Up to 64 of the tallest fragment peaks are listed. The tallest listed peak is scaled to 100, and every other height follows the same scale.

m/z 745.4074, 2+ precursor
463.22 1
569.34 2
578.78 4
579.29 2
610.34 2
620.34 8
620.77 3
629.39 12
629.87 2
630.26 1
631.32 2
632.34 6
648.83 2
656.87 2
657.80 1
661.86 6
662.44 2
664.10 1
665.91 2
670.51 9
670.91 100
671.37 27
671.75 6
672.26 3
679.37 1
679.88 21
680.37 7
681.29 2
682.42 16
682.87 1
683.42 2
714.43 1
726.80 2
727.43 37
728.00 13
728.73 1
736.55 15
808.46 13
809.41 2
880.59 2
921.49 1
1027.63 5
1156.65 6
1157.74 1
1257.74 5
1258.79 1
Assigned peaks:
808.46  y7+
569.34  b2+ +[TMTpro]-TY
682.42  b3+ +L
880.59  b5+ +PT
1027.63  b6+ +F
1156.65  b7+ +E
1257.74  b8+ +T
736.55  prec-H2O++
809.41  y7+ iso1
1157.74  b7+ iso1
1258.79  b8+ iso1
Call: [TMTpro]-TYLPTFETTI, probability 90%
Molecular formula: C64[13C]7H109N11[15N]2O21
Calculated monoisotopic mass: 1488.8037 Da
Precursor mass error: -2.3 ppm
Share of listed intensity explained: 19%
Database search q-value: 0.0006
Order not fixed by the main ion series: T1-Y2, P4-T5, T9-I10

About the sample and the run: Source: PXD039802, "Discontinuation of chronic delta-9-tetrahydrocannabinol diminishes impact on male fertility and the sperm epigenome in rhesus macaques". Sample organism: Macaca mulatta. Recorded for this sample: run type: fraction series; material: seminal fluid; mixed conditions: pre-THC, moderate THC, heavy THC and post-discontinuation samples plus pooled reference. The protease here was trypsin. Instrument = Orbitrap Fusion. Fragment masses are of low resolution, good to about 0.5 m/z.